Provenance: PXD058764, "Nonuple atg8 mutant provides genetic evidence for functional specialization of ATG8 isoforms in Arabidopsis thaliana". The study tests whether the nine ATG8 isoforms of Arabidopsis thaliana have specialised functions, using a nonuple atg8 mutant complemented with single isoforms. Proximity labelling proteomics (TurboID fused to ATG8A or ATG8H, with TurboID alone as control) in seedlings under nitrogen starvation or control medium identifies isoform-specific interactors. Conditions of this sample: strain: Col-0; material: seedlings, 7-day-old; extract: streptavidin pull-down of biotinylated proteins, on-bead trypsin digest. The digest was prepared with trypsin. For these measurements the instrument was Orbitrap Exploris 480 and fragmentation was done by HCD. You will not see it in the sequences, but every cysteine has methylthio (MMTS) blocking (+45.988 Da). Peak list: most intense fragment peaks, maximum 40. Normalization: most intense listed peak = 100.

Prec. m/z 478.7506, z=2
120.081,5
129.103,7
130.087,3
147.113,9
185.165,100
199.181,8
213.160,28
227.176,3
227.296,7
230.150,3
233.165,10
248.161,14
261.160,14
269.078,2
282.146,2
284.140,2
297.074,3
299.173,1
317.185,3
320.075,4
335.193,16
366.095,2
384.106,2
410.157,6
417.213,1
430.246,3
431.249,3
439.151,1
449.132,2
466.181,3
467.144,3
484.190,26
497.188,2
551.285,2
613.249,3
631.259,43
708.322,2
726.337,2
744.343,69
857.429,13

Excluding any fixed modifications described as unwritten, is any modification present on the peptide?
No, none.

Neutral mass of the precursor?
955.487 Da, found by subtracting 1.00728 from the m/z and multiplying the difference by 2.

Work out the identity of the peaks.
y1 +K: 147.113
y2 +T: 248.161
y3 +S: 335.193
y4 +C: 484.190
y5 +F: 631.259
y6 +I: 744.343
y7 +I: 857.429
b2 +VI: 213.160
y1-H2O: 129.103
y1-NH3: 130.087
y2-H2O: 230.150
y3-H2O: 317.185
y4-H2O: 466.181
y5-H2O: 613.249
y6-H2O: 726.337
a2: 185.165
internal-II-CO: 199.181
internal-II: 227.176
internal-IF-CO: 233.165
internal-IF: 261.160
internal-FC-CO: 269.078
internal-FC: 297.074
internal-FCS-H2O: 366.095
internal-FCS: 384.106
internal-IFC: 410.157
internal-IFCS: 497.188
imm F: 120.081

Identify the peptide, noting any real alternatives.
VIIFCSTK [almost certain]